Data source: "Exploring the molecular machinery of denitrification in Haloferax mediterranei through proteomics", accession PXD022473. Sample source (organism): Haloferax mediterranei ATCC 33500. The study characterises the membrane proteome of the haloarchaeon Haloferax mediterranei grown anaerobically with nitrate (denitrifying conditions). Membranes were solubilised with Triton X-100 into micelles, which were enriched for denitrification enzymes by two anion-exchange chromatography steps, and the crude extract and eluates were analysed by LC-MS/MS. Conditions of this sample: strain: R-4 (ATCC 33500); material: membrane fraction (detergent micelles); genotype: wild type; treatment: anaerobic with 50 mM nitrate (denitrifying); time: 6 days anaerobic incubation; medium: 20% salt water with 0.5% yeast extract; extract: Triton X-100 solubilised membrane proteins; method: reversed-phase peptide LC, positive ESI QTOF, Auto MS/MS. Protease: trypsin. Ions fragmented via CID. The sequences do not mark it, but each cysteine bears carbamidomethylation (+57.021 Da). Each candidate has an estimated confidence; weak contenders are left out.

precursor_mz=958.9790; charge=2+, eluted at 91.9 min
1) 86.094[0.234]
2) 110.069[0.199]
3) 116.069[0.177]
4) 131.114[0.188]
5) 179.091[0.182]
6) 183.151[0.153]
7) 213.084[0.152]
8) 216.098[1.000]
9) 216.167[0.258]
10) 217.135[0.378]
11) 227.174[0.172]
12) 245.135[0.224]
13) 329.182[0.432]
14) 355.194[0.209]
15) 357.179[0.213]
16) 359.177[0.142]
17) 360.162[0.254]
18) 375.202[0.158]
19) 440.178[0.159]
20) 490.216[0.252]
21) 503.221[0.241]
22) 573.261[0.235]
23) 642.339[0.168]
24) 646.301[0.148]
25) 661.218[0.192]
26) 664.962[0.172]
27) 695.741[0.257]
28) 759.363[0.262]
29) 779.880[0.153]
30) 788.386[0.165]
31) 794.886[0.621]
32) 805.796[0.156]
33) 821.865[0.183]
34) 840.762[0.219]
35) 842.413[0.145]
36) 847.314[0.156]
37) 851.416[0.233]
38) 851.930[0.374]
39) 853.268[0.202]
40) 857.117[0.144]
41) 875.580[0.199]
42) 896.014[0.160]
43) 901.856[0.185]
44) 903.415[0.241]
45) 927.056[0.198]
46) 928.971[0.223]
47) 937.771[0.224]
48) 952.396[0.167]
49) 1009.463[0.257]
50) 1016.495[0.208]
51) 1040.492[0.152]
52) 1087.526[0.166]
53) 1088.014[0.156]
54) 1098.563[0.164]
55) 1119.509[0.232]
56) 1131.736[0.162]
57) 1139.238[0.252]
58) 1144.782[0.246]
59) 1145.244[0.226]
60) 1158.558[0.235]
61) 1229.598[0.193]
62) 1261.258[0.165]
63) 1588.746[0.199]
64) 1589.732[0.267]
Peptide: SQLPDFAAALDAAGVDAER
Match confidence: 99%
Other candidates: none found
Modifications: none
Precursor mass error: +8.3 ppm
Matched intensity: 37%
Cleavages seen: 11 of 18
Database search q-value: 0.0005
Protein's organism: Haloferax mediterranei
Order not fixed by the main ion series: S1-Q2, P4-F6, G14-V15, A17-R19
Assignments: immonium L/I = 86.094, b2 = 216.098, b3 = 329.182, y3-H2O = 357.179, y3 = 375.202, y4 = 490.216, internal PDFAAA = 573.261, y6 = 646.301, b7 = 759.363, y8 = 788.386, y16++ = 794.886, y17-H2O++ = 842.413, y17++ = 851.416, y9 = 903.415, y10 = 1016.495, y11 = 1087.526, y12 = 1158.558, y13 = 1229.598, y16 = 1588.746